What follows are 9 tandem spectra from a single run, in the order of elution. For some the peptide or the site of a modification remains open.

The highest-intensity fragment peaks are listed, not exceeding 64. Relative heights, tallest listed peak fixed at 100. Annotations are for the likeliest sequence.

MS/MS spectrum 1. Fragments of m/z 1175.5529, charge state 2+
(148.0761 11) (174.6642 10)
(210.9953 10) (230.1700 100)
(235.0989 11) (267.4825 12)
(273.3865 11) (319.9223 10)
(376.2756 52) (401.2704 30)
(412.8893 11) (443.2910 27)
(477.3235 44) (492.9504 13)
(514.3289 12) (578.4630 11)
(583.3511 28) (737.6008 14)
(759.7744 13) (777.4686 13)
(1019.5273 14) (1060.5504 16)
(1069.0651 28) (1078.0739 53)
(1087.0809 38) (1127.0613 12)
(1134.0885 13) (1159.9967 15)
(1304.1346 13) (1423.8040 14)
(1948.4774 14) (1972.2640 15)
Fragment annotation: {"y1 +K(+229.16)": 376.2756, "y2 +T": 477.3235, "y6": 777.4686, "b2 +(+229.16)-GR": 443.2910, "b3 +A": 514.3289, "b4-H3PO4": 583.3511, "intact tag": 230.1700}
Top hit: (+229.16)-GRAS(+79.97)SHSS(+79.97)QTQGGGSVTK(+229.16)
Match confidence: 15%
Could also be: (+229.16)-GRAS(+79.97)SHSSQT(+79.97)QGGGSVTK(+229.16) - 15%; (+229.16)-GRAS(+79.97)SHS(+79.97)SQTQGGGSVTK(+229.16) - 15%; (+229.16)-GRAS(+79.97)S(+79.97)HSSQTQGGGSVTK(+229.16) - 10%; none of these - 45%
Positional isomers that this scan does not fully resolve.
Observed mass: 2349.091 Da

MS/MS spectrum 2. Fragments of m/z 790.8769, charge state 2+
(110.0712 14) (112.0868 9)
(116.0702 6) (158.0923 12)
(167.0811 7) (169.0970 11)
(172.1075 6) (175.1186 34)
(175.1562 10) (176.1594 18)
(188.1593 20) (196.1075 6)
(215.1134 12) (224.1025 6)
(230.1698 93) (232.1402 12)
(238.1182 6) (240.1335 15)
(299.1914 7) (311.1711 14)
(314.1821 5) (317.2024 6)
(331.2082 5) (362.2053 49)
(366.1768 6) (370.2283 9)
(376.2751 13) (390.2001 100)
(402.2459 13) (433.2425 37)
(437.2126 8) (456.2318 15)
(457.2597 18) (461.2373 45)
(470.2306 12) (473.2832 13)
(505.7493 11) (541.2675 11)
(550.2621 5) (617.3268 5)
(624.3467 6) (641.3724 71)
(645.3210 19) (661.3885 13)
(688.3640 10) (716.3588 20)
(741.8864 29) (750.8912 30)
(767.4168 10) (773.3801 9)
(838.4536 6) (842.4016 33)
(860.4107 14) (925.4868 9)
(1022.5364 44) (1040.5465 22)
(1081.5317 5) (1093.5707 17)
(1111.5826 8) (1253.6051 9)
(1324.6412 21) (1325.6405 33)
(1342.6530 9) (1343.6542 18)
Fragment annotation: {"y1 +R": 175.1186, "y2 +G": 232.1402, "y3 +V": 331.2082, "y4 +A": 402.2459, "y5 +A": 473.2832, "y7 +PA": 641.3724, "b1 +(+229.16)-C(+57.02)": 390.2001, "b2 +A": 461.2373, "b4 +PS": 645.3210, "b5 +A": 716.3588, "b6 +G": 773.3801, "y1-NH3": 158.0923, "y2-NH3": 215.1134, "y3-NH3": 314.1821, "y7-NH3": 624.3467, "y9-H3PO4": 767.4168, "y10-H3PO4": 838.4536, "y11-H3PO4": 925.4868, "y12-H3PO4": 1022.5364, "y13-H3PO4": 1093.5707, "b7-H3PO4": 842.4016, "b10-H3PO4": 1081.5317, "a1": 362.2053, "a2": 433.2425, "a4": 617.3268, "a5": 688.3640, "p-H3PO4 2+": 741.8864, "internal AP": 169.0970, "internal PAA": 240.1335, "internal PAAA": 311.1711, "imm(R-NH3)": 112.0868, "intact tag": 230.1698}
Top hit: (+229.16)-C(+57.02)APSAGS(+79.97)PAAAVGR
Match confidence: 99%
Could also be: none
Formula: C59[13C]4H107N19[15N]O23PS | Bonds covered: 11 of 13 | Protein's organism: Homo sapiens | Observed mass: 1579.739 Da | Order taken from the database: P3-S4, P8-A9

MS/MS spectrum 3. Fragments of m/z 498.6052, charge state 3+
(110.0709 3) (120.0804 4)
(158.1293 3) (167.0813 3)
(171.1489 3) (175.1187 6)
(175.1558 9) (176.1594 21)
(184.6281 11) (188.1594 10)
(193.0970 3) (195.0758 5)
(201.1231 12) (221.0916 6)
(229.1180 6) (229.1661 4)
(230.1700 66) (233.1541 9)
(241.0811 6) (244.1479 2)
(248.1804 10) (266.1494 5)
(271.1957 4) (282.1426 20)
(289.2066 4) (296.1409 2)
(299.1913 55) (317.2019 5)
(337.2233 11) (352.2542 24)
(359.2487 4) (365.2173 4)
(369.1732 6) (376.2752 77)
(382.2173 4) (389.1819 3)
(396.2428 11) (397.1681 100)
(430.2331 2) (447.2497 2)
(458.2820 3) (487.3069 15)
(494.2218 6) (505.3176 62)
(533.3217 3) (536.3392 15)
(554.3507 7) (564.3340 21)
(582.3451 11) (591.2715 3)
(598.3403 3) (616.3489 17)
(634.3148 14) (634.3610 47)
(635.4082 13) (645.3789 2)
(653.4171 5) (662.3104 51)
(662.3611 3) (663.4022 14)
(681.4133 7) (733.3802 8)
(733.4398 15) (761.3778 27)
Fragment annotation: {"y1 +K(+229.16)": 376.2752, "y2 +E": 505.3176, "y3 +E": 634.3610, "b1 +(+229.16)-S(+79.97)": 397.1681, "b2 +P": 494.2218, "b3 +P": 591.2715, "b4 +A": 662.3104, "b5 +V": 761.3778, "y1-NH3": 359.2487, "y2-H2O": 487.3069, "y3-H2O": 616.3489, "b2-H3PO4": 396.2428, "b4-H3PO4": 564.3340, "b5-H3PO4": 663.4022, "a1": 369.1732, "a4": 634.3148, "a5": 733.3802, "internal VE-CO": 201.1231, "internal VE": 229.1180, "internal PPA": 266.1494, "internal PPAV": 365.2173, "intact tag": 230.1700}
Top hit: (+229.16)-S(+79.97)PPAVVEEK(+229.16)
Match confidence: 99%
Could also be: none
Formula: C58[13C]8H111N12[15N]2O22P | Bonds covered: 8 of 8 | Protein's organism: Homo sapiens | Observed mass: 1492.794 Da | Order taken from the database: none

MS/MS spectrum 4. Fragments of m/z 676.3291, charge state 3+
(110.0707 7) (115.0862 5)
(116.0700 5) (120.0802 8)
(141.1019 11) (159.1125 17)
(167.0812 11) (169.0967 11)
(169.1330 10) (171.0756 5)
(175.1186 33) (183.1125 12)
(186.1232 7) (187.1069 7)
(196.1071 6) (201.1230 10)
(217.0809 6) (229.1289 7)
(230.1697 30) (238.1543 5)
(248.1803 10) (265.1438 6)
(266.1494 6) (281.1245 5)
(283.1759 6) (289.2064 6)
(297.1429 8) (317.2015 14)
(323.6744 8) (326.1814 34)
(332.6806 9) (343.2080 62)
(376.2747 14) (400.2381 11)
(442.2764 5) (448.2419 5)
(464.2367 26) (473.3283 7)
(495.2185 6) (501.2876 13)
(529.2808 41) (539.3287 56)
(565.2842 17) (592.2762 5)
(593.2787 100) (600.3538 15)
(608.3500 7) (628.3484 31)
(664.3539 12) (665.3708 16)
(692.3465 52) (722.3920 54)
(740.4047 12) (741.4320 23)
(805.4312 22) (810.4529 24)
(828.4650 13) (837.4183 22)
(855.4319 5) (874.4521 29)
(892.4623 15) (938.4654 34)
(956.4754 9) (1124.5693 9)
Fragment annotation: {"y1 +R": 175.1186, "y3 +PA": 343.2080, "y4 +V": 442.2764, "y5 +P": 539.3287, "b1 +(+229.16)-S": 317.2015, "b2 +M(+15.99)": 464.2367, "b3 +E": 593.2787, "b4 +V": 692.3465, "b5 +L": 805.4312, "b6 +S": 892.4623, "y2-NH3": 229.1289, "y3-NH3": 326.1814, "y6-H3PO4": 608.3500, "y7-H3PO4": 665.3708, "y8-H3PO4": 722.3920, "y9-H3PO4": 837.4183, "y10-H3PO4": 938.4654, "y12-H3PO4": 1124.5693, "b2-CH4SO": 400.2381, "b3-CH4SO": 529.2808, "b4-CH4SO": 628.3484, "b5-CH4SO": 741.4320, "b6-CH4SO": 828.4650, "b6-H2O": 874.4521, "a1": 289.2064, "a3": 565.2842, "a4": 664.3539, "internal PA-CO": 141.1019, "internal SV-CO": 159.1125, "internal PA": 169.0967, "internal LS-H2O": 183.1125, "internal SV": 187.1069, "internal LS": 201.1230, "internal TD": 217.0809, "intact tag": 230.1697}
Top hit: (+229.16)-SM(+15.99)EVLSVTDGGS(+79.97)PVPAR
Match confidence: 98%
Could also be: none
Formula: C79[13C]4H141N21[15N]O32PS | Bonds covered: 10 of 16 | Protein's organism: Homo sapiens | Observed mass: 2025.965 Da | Order taken from the database: V7-S12, P15-A16

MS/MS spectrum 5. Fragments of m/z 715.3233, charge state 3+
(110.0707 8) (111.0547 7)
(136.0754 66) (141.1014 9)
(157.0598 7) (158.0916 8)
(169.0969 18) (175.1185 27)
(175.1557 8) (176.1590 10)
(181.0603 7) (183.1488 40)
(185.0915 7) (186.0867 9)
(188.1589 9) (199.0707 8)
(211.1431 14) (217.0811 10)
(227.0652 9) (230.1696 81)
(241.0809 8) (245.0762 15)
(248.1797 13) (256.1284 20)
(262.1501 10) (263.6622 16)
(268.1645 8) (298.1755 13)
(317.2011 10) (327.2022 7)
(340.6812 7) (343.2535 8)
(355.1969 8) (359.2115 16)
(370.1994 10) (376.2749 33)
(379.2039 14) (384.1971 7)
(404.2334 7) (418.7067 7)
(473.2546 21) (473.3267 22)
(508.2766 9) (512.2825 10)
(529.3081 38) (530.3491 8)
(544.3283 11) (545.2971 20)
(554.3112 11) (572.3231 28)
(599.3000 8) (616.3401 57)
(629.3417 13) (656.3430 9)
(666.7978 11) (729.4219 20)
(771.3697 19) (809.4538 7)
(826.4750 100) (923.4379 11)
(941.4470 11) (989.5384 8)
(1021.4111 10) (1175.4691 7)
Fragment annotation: {"y1 +R": 175.1185, "y2 +S": 262.1501, "y5 +PAV": 529.3081, "y6 +S": 616.3401, "y7 +I": 729.4219, "y8 +P": 826.4750, "y9 +Y": 989.5384, "b1 +(+229.16)-S": 317.2011, "b2 +S": 404.2334, "y1-NH3": 158.0916, "y5-NH3": 512.2825, "y8-NH3": 809.4538, "b3-H3PO4": 473.2546, "b4-H3PO4": 572.3231, "b5-H3PO4": 629.3417, "internal PA-CO": 141.1014, "internal PA": 169.0969, "internal PI-CO": 183.1488, "internal SP": 185.0915, "internal PI": 211.1431, "internal SPA": 256.1284, "internal PAV": 268.1645, "internal PIS": 298.1755, "internal SPAV": 355.1969, "imm(Y)": 136.0754, "intact tag": 230.1696}
Top hit: (+229.16)-SSS(+79.97)VGS(+79.97)SSSYPISPAVSR
Match confidence: 30%
Could also be: (+229.16)-SSS(+79.97)VGSS(+79.97)SSYPISPAVSR - 25%; (+229.16)-SSS(+79.97)VGSSS(+79.97)SYPISPAVSR - 20%; (+229.16)-SSS(+79.97)VGSSSS(+79.97)YPISPAVSR - 15%
Positional isomers that this scan does not fully resolve.
Protein's organism: Homo sapiens | Observed mass: 2142.948 Da

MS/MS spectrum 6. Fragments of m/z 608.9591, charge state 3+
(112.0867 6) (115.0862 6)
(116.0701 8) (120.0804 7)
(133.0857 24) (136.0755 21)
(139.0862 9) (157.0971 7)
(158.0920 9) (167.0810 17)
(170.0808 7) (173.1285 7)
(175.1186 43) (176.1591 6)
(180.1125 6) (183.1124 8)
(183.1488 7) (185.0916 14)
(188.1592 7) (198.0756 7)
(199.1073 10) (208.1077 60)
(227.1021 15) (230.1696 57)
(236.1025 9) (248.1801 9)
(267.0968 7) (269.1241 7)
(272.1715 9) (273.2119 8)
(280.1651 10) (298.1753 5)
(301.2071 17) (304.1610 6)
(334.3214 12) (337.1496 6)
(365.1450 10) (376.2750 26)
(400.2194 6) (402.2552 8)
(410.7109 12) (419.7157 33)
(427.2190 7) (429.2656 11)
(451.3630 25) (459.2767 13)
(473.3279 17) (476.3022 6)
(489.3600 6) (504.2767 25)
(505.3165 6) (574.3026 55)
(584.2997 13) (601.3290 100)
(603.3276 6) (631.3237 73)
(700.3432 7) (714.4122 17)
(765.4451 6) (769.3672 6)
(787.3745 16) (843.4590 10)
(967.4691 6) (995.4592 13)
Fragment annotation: {"y1 +R": 175.1186, "y2 +E": 304.1610, "y4 +SL": 504.2767, "y5 +P": 601.3290, "y6 +L": 714.4122, "y7 +E": 843.4590, "b1 +(+229.16)-A": 301.2071, "b2 +T": 402.2552, "b3 +G": 459.2767, "b4 +D": 574.3026, "b5 +G": 631.3237, "y1-NH3": 158.0920, "y3-NH3": 400.2194, "y5-NH3": 584.2997, "b6-H2O": 700.3432, "b7-H3PO4": 787.3745, "a1": 273.2119, "a5": 603.3276, "internal PS-CO": 157.0971, "internal PS-H2O": 167.0810, "internal PS": 185.0916, "internal PE-CO": 199.1073, "internal PE": 227.1021, "internal LPS-H2O": 280.1651, "internal LPS": 298.1753, "internal ELPS": 427.2190, "imm(R-NH3)": 112.0867, "intact tag": 230.1696}
Top hit: (+229.16)-ATGDGSS(+79.97)PELPSLER
Match confidence: 85%
Could also be: (+229.16)-ATGDGS(+79.97)SPELPSLER - 15%
Positional isomers that this scan does not fully resolve.
Formula: C70[13C]4H123N19[15N]O31P | Bonds covered: 11 of 14 | Protein's organism: Homo sapiens | Observed mass: 1823.855 Da | Order taken from the database: S6-P8, S12-L13

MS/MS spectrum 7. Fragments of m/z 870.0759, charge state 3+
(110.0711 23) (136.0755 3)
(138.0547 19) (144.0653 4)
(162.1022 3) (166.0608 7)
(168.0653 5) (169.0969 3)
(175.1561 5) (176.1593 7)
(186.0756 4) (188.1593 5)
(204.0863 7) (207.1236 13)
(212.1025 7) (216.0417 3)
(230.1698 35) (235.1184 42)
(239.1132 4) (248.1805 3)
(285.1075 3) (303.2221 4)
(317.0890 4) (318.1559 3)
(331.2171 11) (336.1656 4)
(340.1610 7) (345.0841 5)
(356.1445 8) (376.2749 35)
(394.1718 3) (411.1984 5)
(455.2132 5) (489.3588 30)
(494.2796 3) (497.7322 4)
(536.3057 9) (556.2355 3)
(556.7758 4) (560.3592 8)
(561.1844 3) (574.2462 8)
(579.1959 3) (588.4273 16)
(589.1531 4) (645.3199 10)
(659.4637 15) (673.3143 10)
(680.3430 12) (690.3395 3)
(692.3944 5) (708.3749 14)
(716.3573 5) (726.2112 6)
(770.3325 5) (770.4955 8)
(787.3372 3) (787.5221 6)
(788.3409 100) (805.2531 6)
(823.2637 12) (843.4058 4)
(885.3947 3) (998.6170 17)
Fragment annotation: {"y1 +K(+229.16)": 376.2749, "y2 +L": 489.3588, "y3 +V": 588.4273, "y4 +A": 659.4637, "y5 +Q": 787.5221, "y7 +PN": 998.6170, "b1 +(+229.16)-T": 331.2171, "b2 +Y(+79.97)": 574.2462, "b3 +V": 673.3143, "b4 +D": 788.3409, "b5 +P": 885.3947, "y5-NH3": 770.4955, "b2-H2O": 556.2355, "b4-H2O": 770.3325, "a1": 303.2221, "a3": 645.3199, "internal PH-CO": 207.1236, "internal PN": 212.1025, "internal PH": 235.1184, "internal T(+79.97)Y-CO": 317.0890, "internal PNQ": 340.1610, "internal T(+79.97)Y": 345.0841, "internal PNQA": 411.1984, "internal PHT(+79.97)Y": 579.1959, "internal T(+79.97)YED": 589.1531, "internal PHT(+79.97)YED": 823.2637, "imm(H)": 110.0711, "imm(Y)": 136.0755, "imm(Y(ph))": 216.0417, "intact tag": 230.1698}
Top hit: (+229.16)-TY(+79.97)VDPHT(+79.97)YEDPNQAVLK(+229.16)
Match confidence: 55%
Could also be: (+229.16)-TY(+79.97)VDPHTY(+79.97)EDPNQAVLK(+229.16) - 45%
Positional isomers that this scan does not fully resolve.
Protein's organism: Homo sapiens | Observed mass: 2607.206 Da

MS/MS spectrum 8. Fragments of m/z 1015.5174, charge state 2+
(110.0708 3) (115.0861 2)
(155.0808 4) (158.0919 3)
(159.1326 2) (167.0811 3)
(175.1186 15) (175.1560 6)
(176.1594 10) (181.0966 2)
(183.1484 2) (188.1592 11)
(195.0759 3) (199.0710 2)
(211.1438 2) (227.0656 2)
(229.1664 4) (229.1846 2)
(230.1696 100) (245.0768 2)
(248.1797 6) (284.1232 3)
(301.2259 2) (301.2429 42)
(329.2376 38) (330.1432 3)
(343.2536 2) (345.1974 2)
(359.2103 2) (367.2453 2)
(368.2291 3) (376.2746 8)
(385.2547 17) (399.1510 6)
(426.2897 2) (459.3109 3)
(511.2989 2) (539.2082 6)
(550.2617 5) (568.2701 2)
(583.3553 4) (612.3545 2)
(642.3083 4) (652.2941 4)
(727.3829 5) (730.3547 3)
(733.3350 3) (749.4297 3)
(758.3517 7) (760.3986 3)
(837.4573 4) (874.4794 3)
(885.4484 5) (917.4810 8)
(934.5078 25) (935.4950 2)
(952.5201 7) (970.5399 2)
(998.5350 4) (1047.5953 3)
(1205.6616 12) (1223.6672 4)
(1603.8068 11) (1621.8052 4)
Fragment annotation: {"y1 +R": 175.1186, "y3 +PL": 385.2547, "b1 +(+229.16)-V": 329.2376, "b2 +P": 426.2897, "b4 +GE": 612.3545, "b5 +D": 727.3829, "b7 +GT": 885.4484, "b8 +L": 998.5350, "y1-NH3": 158.0919, "y3-H2O": 367.2453, "y3-NH3": 368.2291, "y5-H3PO4": 511.2989, "y8-H3PO4": 837.4573, "y9-H3PO4": 934.5078, "y10-H3PO4": 1047.5953, "y12-H3PO4": 1205.6616, "y16-H3PO4": 1603.8068, "a1": 301.2429, "a8": 970.5399, "internal PG": 155.0808, "internal LP-CO": 183.1484, "internal LP": 211.1438, "internal ED-H2O": 227.0656, "internal ED": 245.0768, "internal PGE": 284.1232, "internal PGED": 399.1510, "intact tag": 230.1696}
Top hit: (+229.16)-VPGEDGTLPPTQGS(+79.97)PLR
Match confidence: 90%
Could also be: none
Formula: C82[13C]4H142N22[15N]O31P | Bonds covered: 8 of 16 | Protein's organism: Homo sapiens | Observed mass: 2029.020 Da | Order taken from the database: G3-E4, G6-T7, P9-S14, P15-L16

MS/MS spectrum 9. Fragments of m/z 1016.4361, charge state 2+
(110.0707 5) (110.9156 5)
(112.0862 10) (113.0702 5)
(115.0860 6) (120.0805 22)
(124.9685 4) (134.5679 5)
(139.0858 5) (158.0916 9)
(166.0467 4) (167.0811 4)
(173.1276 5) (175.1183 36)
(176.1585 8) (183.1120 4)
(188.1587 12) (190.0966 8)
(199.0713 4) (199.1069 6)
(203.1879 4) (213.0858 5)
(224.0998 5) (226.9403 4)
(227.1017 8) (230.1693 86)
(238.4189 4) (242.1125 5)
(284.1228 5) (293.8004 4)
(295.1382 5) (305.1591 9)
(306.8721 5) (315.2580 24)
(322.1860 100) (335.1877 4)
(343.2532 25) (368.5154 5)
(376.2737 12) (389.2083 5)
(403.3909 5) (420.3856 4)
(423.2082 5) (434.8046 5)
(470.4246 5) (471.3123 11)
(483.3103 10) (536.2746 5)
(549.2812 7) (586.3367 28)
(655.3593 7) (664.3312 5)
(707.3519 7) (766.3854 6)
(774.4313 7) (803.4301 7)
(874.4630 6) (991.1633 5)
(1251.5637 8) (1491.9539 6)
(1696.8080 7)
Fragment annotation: {"y1 +R": 175.1183, "y2 +F": 322.1860, "b1 +(+229.16)-L": 343.2532, "b2 +Q": 471.3123, "b3 +D": 586.3367, "y1-NH3": 158.0916, "y2-NH3": 305.1591, "b4-H3PO4": 655.3593, "a1": 315.2580, "imm(R-NH3)": 112.0862, "imm(F)": 120.0805, "intact tag": 230.1693}
Top hit: (+229.16)-LQDS(+79.97)FAS(+79.97)ETNLDFR
Match confidence: 60%
Could also be: (+229.16)-LQDS(+79.97)FASET(+79.97)NLDFR - 30%; (+229.16)-LQDSFAS(+79.97)ET(+79.97)NLDFR - 10%
Positional isomers that this scan does not fully resolve.
Protein's organism: Homo sapiens | Observed mass: 2030.858 Da

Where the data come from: Species: Homo sapiens. The sample: strain: KKU-100; material: biliary tract cancer cells; extract: IMAC phosphopeptide enrichment. The protease used was trypsin. The data come from Q Exactive.